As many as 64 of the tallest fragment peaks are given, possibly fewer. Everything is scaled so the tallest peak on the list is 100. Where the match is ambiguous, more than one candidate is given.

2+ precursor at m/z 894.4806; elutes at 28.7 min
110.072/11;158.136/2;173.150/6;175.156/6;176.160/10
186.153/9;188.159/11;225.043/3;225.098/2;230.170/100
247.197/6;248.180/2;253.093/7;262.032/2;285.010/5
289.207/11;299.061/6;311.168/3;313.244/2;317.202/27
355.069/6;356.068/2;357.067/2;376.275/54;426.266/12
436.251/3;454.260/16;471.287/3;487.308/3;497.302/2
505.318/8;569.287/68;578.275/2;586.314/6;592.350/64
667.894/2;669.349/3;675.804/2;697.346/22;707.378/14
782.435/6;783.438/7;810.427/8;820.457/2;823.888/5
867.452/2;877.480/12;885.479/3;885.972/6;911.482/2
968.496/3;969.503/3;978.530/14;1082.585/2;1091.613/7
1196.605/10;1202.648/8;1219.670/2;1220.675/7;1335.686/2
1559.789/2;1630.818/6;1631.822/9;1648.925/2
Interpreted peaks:
376.275  y1 +K[TMT6plex]
505.318  y2 +E
592.350  y3 +S
707.378  y4 +D
820.457  y5 +L
877.480  y6 +G
978.530  y7 +T
1091.613  y8 +L
1219.670  y9 +Q
317.202  b1 +[TMT6plex]-S
454.260  b2 +H
569.287  b3 +D
697.346  b4 +Q
810.427  b5 +L
911.482  b6 +T
968.496  b7 +G
1196.605  b9 +LD
487.308  y2-H2O
1202.648  y9-NH3
436.251  b2-H2O
289.207  a1
426.266  a2
669.349  a4
782.435  a5
885.479  precursor-H2O++
885.972  precursor-NH3++
225.098  HD-CO internal
253.093  HD internal
110.072  imm H
230.170  tag ion
969.503  b7 13C
Peptide call: [TMT6plex]-SHDQLTGLDSEK[TMT6plex]
Posterior probability: 0.99
PTMs: a TMT 6/10/11-plex tag on the N-terminus and a TMT 6/10/11-plex tag on K12
Molecular formula: C70[13C]8H128N18[15N]2O27
Monoisotopic mass: 1786.9467 Da
Mass error: -0.0 ppm
Cleavages seen: 11 of 11
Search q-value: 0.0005

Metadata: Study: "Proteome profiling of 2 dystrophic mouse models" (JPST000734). This sample is of Mus musculus origin. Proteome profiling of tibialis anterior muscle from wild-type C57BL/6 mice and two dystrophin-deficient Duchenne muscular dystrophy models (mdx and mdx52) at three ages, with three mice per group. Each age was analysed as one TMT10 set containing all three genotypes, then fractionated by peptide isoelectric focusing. Sample details: strain: C57BL/6 background; material: tibialis anterior muscle; health: mixed: healthy and Duchenne muscular dystrophy models; multiplexed genotypes: wild type, mdx, mdx52 (3 mice each); fraction: IEF fraction 52. Enzymatic digestion was performed using trypsin. Fragmentation: HCD; instrument: Q Exactive.